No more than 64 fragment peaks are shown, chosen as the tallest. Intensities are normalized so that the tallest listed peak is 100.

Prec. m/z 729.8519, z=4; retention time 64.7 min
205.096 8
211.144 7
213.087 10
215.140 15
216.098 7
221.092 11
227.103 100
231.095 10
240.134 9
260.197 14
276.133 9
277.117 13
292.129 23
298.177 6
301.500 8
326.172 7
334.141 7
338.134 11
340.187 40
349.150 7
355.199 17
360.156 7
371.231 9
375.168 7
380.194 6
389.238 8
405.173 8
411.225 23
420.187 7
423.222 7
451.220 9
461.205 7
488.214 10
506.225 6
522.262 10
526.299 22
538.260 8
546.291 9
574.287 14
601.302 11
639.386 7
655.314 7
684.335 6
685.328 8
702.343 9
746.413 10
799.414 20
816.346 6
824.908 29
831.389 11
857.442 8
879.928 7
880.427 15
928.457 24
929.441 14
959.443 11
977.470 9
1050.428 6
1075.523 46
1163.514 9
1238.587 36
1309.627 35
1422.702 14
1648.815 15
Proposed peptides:
1. AGFETLTEAGYQPEIAYFEC[Carbamidomethyl]LHELK	near certain
Modified residues: carbamidomethylation on C20; Calculated mass: 2915.3688 Da; Precursor error: +3.3 ppm; Explained intensity: 76%; Backbone bonds with an ion: 15 of 24; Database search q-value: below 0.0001; Protein: Ketol-acid reductoisomerase (NADP(+)) (ilvC, A0ABY6IF96); Protein's organism: Streptomyces peucetius; Neutral mass: 2915.378 Da
Annotation:
205.096 8 GF internal
211.144 7 unknown
213.087 10 unknown
215.140 15 TL internal
216.098 7 unknown
221.092 11 GY internal
227.103 100 PE internal
231.095 10 unknown
240.134 9 unknown
260.197 14 y2
276.133 9 b3
277.117 13 FE internal
292.129 23 YQ internal
298.177 6 unknown
301.500 8 unknown
326.172 7 unknown
334.141 7 GFE internal
338.134 11 unknown
340.187 40 PEI internal
349.150 7 GYQ internal
355.199 17 unknown
360.156 7 unknown
371.231 9 y3-H2O
375.168 7 unknown
380.194 6 LHE internal
389.238 8 y3
405.173 8 b4
411.225 23 PEIA internal
420.187 7 AGYQ internal
423.222 7 unknown
451.220 9 unknown
461.205 7 unknown
488.214 10 b5-H2O
506.225 6 b5
522.262 10 unknown
526.299 22 y4
538.260 8 y8^2
546.291 9 unknown
574.287 14 PEIAY internal
601.302 11 b6-H2O
639.386 7 y5
655.314 7 y10^2
684.335 6 unknown
685.328 8 unknown
702.343 9 b7-H2O
746.413 10 unknown
799.414 20 y6
816.346 6 unknown
824.908 29 y13^2
831.389 11 b8-H2O
857.442 8 unknown
879.928 7 y14-H2O^2
880.427 15 y14-NH3^2
928.457 24 y7
929.441 14 unknown
959.443 11 b10-H2O
977.470 9 b10
1050.428 6 unknown
1075.523 46 y8
1163.514 9 unknown
1238.587 36 y9
1309.627 35 y10
1422.702 14 y11
1648.815 15 y13

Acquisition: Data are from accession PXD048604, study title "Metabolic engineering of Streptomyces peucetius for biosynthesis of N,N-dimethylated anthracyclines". Sample origin: Streptomyces peucetius subsp. caesius. Digestion of the proteins employed trypsin. These are HCD spectra acquired on Q Exactive HF.